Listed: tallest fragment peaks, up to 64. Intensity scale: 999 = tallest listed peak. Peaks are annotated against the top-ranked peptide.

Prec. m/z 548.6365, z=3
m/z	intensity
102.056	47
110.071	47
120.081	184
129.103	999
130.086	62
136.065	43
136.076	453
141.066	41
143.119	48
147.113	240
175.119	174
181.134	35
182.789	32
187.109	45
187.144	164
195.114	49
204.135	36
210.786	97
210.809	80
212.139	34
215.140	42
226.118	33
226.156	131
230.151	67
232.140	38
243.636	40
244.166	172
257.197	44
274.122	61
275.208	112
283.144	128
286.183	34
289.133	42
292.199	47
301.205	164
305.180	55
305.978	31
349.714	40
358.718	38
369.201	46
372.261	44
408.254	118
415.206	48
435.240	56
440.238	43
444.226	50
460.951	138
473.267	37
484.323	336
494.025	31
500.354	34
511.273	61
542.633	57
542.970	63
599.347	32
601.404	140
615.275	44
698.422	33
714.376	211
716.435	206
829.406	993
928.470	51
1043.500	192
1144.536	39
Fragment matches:
mz,ion
129.103,y(1)-H2O
130.086,y(1)-NH3
147.113,y(1)
187.144,a(2)
212.139,TK-H2O internal
215.140,b(2)
226.156,y(2)-H2O
230.151,TK internal
243.636,b(4) 2+
244.166,y(2)
257.197,KK internal
292.199,y(5)-H2O 2+
301.205,y(5) 2+
349.714,y(6)-H2O 2+
358.718,y(6) 2+
372.261,y(3)
408.254,y(7) 2+
415.206,b(7) 2+
500.354,y(4)
542.633,precursor-H2O 3+
542.970,precursor-NH3 3+
599.347,b(5)
601.404,y(5)
698.422,y(6)-H2O
714.376,b(6)
716.435,y(6)
829.406,b(7)
928.470,b(8)
1043.500,b(9)
1144.536,b(10)
ID: TIRDIDDVDTKKPK
Estimated confidence: 99%
Calculated mass: 1642.8890 Da
Precursor error: -0.8 ppm
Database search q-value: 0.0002
Protein: MORN repeat-containing protein (CD630_14420, Q18BW3)

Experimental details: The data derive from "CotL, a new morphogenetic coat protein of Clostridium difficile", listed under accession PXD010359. The sample was sourced from Clostridioides difficile 630. The sample: strain: 630; material: spores; extract: total spore proteins, urea 8 M. Digested with trypsin. Instrument used: Q Exactive HF. Fragmentation used: HCD.